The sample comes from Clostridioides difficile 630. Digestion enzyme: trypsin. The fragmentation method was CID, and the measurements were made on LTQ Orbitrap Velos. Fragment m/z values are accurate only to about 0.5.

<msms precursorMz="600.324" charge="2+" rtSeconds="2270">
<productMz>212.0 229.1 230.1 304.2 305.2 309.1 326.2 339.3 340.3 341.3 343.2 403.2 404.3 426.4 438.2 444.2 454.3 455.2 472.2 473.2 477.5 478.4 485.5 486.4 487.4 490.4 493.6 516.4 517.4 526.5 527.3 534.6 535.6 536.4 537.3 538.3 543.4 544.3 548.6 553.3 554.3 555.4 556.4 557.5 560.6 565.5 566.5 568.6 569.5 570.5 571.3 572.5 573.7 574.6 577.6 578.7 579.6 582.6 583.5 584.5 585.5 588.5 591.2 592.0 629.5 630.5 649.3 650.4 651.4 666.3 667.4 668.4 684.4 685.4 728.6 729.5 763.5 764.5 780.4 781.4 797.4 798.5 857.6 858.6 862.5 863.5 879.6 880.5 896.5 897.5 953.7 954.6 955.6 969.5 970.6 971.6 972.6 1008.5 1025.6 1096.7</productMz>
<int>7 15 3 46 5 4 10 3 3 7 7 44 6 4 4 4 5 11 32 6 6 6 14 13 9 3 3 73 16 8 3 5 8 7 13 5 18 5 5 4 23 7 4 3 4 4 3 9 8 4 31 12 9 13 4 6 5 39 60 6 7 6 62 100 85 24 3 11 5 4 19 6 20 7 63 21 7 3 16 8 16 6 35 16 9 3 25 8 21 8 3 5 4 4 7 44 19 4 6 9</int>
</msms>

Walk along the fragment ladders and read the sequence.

Taking the precursor at m/z 600.324 with its charge of 2+, we get a neutral mass of 1198.633 Da.

The y ladder begins at 19.018 (water plus a proton) and is read from the C-terminus:
y2 304.2: +285.2 = maybe E + R, or V + W; order not shown
y3 403.2: +99.0 = V
y4 516.4: +113.2 = L/I
y5 629.5: +113.1 = L/I
y6 728.6: +99.1 = V
y7 857.6: +129.0 = E
y8 971.6: +114.0 = N
Beyond the last y ion, up to the whole peptide (MH+): 228.0 = maybe D + L/I, or E + V, or M + P, or N + N; order not shown

The b-ion series, read from the N-terminus, with a start of 1.007 (one proton):
b2 229.1: +228.1 = maybe D + L/I, or E + V, or M + P, or N + N; order not shown
b3 343.2: +114.1 = N
b4 472.2: +129.0 = E
b5 571.3: +99.1 = V
b6 684.4: +113.1 = L/I
b7 797.4: +113.0 = L/I
b8 896.5: +99.1 = V
b9 1025.6: +129.1 = E
MH+ - H2O - last b ion: 156.0 = R

Result: <228.1>NEVLLVER, incomplete where a mass is shown. Mass does not tell L from I, so L stands for either.

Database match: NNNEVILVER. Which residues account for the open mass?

- NN: calculated 228.086, observed 228.1
Peptide mass: 1198.631 Da (calculated).

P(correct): 0.99
Ion assignments: 212.0 b2-NH3, 229.1 b2, 304.2 y2, 326.2 b3-NH3, 343.2 b3, 403.2 y3, 404.3 y3 13C, 444.2 a4, 454.3 b4-H2O, 455.2 b4-NH3, 472.2 b4, 473.2 b4 13C, 516.4 y4, 517.4 y4 13C, 543.4 y9²⁺, 553.3 b5-H2O, 554.3 b5-NH3, 555.4 b5-NH3 13C, 571.3 b5, 572.5 b5 13C, 591.2 precursor-H2O²⁺, 629.5 y5, 630.5 y5 13C, 666.3 b6-H2O, 667.4 b6-NH3, 668.4 b6-NH3 13C, 684.4 b6, 685.4 b6 13C, 728.6 y6, 729.5 y6 13C, 780.4 b7-NH3, 781.4 b7-NH3 13C, 797.4 b7, 798.5 b7 13C, 857.6 y7, 858.6 y7 13C, 879.6 b8-NH3, 880.5 b8-NH3 13C, 896.5 b8, 897.5 b8 13C, 953.7 y8-H2O, 954.6 y8-NH3, 955.6 y8-NH3 13C, 971.6 y8, 972.6 y8 13C, 1008.5 b9-NH3, 1025.6 b9